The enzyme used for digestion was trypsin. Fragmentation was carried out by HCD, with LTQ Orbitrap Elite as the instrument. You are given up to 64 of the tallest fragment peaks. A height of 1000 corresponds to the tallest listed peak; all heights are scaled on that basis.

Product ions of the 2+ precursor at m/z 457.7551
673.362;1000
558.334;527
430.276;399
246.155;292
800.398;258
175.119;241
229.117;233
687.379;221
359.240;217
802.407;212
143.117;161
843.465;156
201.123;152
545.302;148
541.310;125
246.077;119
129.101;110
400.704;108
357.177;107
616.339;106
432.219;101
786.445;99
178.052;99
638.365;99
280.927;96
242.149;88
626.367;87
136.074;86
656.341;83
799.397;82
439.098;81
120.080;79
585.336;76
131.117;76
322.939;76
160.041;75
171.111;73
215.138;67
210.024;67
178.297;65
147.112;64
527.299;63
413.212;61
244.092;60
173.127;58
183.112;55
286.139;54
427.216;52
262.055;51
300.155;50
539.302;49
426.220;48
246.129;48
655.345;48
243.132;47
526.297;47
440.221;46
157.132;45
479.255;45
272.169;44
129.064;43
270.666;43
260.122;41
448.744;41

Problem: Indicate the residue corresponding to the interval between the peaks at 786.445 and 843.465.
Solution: The two peaks differ by 57.020; this matches glycine (G), residue mass 57.021.

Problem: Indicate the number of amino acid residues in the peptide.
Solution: It contains 9 residues.

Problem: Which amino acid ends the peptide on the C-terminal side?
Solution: It is arginine (R).

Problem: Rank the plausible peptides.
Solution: {"AGLDQAIAR": "confident"}

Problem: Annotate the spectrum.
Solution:
175.119 y1
246.155 y2
359.240 y3
430.276 y4
558.334 y5
673.362 y6
786.445 y7
843.465 y8
129.064 b2
242.149 b3
357.177 b4
541.310 y5-NH3
655.345 y6-H2O
656.341 y6-NH3
143.117 internal GL-CO
171.111 internal GL
201.123 internal LD-CO
229.117 internal LD
244.092 internal DQ
286.139 internal GLD

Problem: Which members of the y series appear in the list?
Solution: y1, y2, y3, y4, y5, y6, y7 and y8.

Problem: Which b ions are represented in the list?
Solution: b2, b3 and b4.

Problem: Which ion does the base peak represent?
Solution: Identity of m/z 673.362: y6 - the last 6 residues (DQAIAR), charge 1+.

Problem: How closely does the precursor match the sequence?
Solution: That is an error of -2.7 ppm, since the calculated m/z is 457.7563.